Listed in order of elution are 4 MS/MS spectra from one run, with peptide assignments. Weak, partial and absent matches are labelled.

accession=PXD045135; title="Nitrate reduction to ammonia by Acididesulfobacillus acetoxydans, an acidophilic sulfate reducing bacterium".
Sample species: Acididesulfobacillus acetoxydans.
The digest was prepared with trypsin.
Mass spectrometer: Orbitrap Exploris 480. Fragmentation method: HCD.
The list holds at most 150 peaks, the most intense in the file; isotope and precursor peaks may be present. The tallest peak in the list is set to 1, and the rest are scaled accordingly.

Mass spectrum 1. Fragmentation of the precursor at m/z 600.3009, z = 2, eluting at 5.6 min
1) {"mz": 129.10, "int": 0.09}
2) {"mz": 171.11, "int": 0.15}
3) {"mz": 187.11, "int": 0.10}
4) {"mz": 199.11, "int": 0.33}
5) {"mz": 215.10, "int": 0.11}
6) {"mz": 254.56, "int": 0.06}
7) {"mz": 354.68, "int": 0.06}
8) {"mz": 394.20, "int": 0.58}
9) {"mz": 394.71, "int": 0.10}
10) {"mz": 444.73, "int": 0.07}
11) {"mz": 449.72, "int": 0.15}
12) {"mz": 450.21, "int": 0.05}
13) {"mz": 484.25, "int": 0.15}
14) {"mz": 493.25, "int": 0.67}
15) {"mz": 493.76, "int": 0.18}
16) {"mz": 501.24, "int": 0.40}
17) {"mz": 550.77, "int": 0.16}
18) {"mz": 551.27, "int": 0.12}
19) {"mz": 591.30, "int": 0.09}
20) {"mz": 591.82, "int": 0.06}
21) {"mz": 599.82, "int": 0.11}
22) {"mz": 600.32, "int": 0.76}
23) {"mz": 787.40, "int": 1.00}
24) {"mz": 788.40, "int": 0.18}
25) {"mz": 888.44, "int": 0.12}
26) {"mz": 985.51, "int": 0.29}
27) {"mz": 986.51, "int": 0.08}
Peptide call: VDPTPEEKER (prob. 0.90)
Monoisotopic mass: 1198.5830 Da; Precursor error: +3.6 ppm; Observed mass: 1198.587 Da
Fragment assignments: 171.11 (int(PT-CO)) | 187.11 (a(2)) | 199.11 (int(PT)) | 215.10 (b(2)) | 394.20 (y(6)(2+)) | 394.71 (y(6)(2+) iso1) | 444.73 (y(7)(2+)) | 484.25 (y(8)-H2O(2+)) | 493.25 (y(8)(2+)) | 493.76 (y(8)(2+) iso1) | 550.77 (y(9)(2+)) | 551.27 (y(9)(2+) iso1) | 591.30 (precursor-H2O(2+)) | 787.40 (y(6)) | 788.40 (y(6) iso1) | 888.44 (y(7)) | 985.51 (y(8)) | 986.51 (y(8) iso1)

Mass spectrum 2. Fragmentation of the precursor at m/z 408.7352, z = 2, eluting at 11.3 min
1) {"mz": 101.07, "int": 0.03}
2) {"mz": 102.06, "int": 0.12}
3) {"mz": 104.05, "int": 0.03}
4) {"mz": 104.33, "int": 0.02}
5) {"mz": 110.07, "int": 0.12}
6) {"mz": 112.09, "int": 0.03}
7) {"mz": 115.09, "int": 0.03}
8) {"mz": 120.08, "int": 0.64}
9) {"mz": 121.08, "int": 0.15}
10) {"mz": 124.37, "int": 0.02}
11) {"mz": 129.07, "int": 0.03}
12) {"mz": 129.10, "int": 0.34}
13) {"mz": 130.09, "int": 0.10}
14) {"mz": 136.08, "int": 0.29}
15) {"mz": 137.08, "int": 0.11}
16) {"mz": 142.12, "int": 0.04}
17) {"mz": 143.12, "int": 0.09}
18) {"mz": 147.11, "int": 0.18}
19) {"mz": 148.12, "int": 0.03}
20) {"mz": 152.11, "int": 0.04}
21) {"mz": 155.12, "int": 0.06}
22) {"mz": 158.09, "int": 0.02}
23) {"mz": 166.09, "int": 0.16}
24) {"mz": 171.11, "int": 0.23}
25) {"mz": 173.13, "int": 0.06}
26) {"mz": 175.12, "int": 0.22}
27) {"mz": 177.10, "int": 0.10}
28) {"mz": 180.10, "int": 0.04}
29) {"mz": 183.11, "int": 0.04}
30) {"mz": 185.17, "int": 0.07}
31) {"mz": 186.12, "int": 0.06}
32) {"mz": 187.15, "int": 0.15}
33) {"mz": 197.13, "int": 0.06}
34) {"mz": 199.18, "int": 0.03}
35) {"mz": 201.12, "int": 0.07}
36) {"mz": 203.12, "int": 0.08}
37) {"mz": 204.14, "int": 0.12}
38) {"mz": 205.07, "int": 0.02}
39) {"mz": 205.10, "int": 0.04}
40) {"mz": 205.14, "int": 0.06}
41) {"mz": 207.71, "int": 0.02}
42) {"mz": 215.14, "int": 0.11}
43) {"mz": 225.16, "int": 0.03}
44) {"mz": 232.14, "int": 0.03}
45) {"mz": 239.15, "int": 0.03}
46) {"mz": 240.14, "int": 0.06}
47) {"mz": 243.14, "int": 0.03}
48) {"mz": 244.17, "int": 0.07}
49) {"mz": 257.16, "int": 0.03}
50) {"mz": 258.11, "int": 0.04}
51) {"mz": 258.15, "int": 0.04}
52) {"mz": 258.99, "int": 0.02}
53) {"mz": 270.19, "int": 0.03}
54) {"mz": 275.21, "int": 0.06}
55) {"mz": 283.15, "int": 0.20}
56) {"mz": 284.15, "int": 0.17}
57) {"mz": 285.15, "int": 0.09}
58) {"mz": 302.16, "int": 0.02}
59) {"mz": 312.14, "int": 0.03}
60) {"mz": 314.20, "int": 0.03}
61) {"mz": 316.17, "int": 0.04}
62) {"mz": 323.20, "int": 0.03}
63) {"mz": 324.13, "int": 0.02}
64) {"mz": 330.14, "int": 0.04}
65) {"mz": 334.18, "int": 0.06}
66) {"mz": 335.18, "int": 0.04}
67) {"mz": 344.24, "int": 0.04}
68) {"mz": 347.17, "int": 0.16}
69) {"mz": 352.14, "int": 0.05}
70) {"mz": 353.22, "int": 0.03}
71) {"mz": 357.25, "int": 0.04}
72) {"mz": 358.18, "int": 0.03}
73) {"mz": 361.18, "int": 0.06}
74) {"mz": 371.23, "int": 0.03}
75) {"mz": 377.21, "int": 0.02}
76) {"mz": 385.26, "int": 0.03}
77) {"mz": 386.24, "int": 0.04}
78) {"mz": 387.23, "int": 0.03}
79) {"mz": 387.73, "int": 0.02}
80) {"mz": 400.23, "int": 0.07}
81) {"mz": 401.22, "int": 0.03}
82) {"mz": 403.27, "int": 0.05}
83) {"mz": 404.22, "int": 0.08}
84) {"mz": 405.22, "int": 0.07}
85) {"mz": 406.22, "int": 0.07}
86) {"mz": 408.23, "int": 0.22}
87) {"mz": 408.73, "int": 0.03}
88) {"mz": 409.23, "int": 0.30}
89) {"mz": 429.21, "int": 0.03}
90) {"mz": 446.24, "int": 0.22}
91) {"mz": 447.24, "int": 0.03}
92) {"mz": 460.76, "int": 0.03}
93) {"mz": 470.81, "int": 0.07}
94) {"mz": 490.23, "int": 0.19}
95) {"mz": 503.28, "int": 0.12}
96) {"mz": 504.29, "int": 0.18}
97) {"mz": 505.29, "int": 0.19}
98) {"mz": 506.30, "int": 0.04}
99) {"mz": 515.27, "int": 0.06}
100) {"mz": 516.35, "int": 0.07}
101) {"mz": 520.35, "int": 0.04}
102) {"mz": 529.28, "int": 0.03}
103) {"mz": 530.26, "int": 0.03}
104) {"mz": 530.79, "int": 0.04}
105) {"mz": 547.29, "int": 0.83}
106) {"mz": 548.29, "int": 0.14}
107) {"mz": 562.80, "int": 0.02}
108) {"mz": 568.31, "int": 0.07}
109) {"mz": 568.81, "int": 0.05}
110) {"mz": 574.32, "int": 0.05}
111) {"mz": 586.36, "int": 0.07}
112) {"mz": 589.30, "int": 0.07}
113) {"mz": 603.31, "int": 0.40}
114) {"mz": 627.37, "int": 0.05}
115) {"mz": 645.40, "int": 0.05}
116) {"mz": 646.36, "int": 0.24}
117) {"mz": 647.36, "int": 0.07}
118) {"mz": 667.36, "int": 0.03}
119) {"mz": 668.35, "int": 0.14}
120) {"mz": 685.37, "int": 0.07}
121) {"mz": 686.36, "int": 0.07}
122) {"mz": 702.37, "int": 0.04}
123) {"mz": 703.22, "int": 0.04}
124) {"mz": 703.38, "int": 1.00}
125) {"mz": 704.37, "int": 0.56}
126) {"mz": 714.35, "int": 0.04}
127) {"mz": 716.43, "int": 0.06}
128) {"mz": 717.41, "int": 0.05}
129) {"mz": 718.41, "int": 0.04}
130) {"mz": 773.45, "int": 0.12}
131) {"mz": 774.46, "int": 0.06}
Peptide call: IGVTVGDR (prob. 0.99)
Monoisotopic mass: 815.4501 Da; Precursor error: +7.0 ppm; Observed mass: 815.456 Da
Fragment assignments: 112.09 (immonium R-NH3) | 143.12 (a(2)) | 158.09 (y(1)-NH3) | 171.11 (b(2)) | 175.12 (y(1)) | 240.14 (int(GVT-H2O)) | 258.15 (int(GVT)) | 270.19 (b(3)) | 330.14 (y(3)-NH3) | 347.17 (y(3)) | 353.22 (b(4)-H2O) | 371.23 (b(4)) | 408.73 (precursor(2+)) | 429.21 (y(4)-NH3) | 446.24 (y(4)) | 447.24 (y(4) iso1) | 529.28 (y(5)-H2O) | 530.26 (y(5)-NH3) | 547.29 (y(5)) | 548.29 (y(5) iso1) | 646.36 (y(6)) | 647.36 (y(6) iso1) | 685.37 (y(7)-H2O) | 686.36 (y(7)-NH3) | 703.38 (y(7))

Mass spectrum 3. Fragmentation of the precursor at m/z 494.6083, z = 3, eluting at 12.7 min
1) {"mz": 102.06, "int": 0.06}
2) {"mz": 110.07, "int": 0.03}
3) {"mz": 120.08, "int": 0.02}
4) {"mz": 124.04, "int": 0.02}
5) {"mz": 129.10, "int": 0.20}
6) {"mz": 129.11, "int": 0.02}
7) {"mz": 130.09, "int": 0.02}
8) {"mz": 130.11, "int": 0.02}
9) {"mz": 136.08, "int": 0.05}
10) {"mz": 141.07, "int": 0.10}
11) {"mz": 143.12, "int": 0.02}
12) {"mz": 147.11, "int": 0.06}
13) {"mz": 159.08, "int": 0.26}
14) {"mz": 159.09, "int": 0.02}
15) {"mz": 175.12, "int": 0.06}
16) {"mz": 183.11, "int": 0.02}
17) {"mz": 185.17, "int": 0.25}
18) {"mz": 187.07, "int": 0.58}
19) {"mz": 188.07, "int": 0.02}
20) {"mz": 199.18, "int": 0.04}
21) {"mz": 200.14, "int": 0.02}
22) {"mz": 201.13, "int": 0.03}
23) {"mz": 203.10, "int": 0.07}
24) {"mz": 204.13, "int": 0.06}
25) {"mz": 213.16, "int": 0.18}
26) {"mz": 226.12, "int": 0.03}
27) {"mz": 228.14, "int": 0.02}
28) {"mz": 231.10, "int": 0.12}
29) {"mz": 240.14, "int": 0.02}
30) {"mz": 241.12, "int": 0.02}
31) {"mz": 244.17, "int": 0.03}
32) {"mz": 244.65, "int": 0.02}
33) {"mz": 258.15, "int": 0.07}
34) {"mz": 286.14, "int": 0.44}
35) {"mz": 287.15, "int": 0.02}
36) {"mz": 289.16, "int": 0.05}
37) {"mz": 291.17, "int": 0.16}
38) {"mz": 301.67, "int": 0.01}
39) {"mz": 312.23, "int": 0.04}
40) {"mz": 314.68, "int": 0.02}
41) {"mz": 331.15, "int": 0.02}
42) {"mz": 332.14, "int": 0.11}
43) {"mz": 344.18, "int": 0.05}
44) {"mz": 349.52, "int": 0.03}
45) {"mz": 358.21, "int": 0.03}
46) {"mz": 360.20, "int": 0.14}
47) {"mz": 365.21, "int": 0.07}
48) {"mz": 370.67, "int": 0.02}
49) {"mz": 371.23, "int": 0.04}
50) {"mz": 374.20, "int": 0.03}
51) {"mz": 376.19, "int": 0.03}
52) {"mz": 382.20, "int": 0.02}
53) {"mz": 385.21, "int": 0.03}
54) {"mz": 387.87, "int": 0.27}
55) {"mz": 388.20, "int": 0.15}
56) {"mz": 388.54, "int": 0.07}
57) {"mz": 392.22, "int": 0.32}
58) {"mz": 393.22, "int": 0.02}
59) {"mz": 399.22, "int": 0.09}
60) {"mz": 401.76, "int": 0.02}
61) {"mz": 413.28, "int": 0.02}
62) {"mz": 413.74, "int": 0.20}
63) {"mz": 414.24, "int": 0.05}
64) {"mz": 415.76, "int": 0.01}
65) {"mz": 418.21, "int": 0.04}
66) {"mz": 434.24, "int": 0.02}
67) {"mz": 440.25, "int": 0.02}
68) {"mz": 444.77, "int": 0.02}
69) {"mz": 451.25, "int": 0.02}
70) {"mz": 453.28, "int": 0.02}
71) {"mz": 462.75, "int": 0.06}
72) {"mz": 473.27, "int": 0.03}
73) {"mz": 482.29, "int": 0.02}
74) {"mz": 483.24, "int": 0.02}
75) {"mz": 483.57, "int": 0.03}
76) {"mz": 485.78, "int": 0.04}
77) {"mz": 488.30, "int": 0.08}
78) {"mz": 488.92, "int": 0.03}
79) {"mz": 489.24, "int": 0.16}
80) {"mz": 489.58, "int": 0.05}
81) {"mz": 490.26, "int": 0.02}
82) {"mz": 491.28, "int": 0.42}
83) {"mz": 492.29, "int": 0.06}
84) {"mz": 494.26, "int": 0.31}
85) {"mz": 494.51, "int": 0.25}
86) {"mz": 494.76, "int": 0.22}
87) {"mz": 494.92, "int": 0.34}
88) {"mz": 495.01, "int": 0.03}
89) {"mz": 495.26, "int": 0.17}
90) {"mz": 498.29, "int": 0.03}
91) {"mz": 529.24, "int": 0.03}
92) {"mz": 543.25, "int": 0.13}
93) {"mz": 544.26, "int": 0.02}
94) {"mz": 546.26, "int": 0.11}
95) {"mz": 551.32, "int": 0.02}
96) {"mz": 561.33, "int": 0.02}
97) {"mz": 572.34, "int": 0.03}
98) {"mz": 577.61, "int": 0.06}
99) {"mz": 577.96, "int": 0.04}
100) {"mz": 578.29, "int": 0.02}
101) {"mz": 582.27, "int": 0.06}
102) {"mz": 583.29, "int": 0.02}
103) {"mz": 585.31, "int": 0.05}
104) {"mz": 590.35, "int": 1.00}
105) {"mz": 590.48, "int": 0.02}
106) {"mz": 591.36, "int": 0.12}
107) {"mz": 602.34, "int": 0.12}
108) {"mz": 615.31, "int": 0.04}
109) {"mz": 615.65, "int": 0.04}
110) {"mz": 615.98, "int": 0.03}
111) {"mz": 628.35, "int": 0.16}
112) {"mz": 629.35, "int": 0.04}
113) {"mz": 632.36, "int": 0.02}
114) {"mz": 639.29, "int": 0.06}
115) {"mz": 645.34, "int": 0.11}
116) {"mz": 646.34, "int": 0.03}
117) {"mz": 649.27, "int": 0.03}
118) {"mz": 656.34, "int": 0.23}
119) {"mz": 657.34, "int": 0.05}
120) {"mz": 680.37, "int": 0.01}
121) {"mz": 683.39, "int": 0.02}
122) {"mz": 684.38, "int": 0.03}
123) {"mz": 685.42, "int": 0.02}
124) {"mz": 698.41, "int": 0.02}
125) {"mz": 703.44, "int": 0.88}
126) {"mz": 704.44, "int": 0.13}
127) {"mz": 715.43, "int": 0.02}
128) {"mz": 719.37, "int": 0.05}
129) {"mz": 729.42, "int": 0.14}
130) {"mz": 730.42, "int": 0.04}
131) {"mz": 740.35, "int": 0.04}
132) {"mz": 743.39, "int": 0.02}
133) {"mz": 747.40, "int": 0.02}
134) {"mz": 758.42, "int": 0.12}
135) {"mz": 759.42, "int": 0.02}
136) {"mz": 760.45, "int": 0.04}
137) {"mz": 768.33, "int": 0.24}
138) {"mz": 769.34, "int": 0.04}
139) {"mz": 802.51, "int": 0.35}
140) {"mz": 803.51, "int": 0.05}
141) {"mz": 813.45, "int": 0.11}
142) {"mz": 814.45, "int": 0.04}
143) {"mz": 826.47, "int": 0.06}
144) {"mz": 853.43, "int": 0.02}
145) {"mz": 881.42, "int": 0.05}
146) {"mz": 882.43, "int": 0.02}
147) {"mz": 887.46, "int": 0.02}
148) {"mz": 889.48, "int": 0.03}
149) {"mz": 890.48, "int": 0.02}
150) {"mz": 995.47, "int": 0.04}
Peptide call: AREEGIPPATLAEK (prob. 0.90)
Monoisotopic mass: 1480.7886 Da; Precursor error: +9.8 ppm; Observed mass: 1480.803 Da
Fragment assignments: 102.06 (immonium E) | 129.10 (y(1)-H2O) | 129.11 (immonium R) | 130.09 (y(1)-NH3) | 130.11 (y(1)-H2O iso1) | 147.11 (y(1)) | 258.15 (y(2)-H2O) | 365.21 (y(7)(2+)) | 413.74 (y(8)(2+)) | 414.24 (y(8)(2+) iso1) | 543.25 (b(5)) | 544.26 (b(5) iso1) | 561.33 (y(5)) | 628.35 (a(6)) | 629.35 (a(6) iso1) | 656.34 (b(6)) | 657.34 (b(6) iso1) | 729.42 (y(7)) | 730.42 (y(7) iso1) | 826.47 (y(8))
Likely also present: GEVIVVTSGK (2+), giving 187.07 (b(2)) | 204.13 (y(2)) | 286.14 (b(3)) | 291.17 (y(3)) | 392.22 (y(4)) | 399.22 (b(4)) | 491.28 (y(5)) | 498.29 (b(5)) | 590.35 (y(6)) | 698.41 (b(7)) | 703.44 (y(7)) | 802.51 (y(8))

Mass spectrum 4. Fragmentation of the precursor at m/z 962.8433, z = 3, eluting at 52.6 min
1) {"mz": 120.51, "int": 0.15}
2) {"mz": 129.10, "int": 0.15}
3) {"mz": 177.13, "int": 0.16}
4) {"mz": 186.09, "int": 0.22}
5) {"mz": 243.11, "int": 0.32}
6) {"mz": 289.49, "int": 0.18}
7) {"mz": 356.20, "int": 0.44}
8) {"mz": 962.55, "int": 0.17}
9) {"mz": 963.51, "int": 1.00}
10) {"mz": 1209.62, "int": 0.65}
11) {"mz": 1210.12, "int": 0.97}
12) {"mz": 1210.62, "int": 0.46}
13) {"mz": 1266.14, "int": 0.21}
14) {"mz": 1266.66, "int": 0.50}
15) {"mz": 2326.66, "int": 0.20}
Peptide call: NAGILPQSVLDDFKWEVANELGLTEK (prob. 0.60); or something unlisted (prob. 0.40)
Observed mass: 2885.508 Da
Fragment assignments: 129.10 (y(1)-H2O) | 186.09 (b(2)) | 243.11 (b(3)) | 356.20 (b(4)) | 1209.62 (y(21)(2+)) | 1210.12 (y(21)(2+) iso1) | 1210.62 (y(21)(2+) iso2)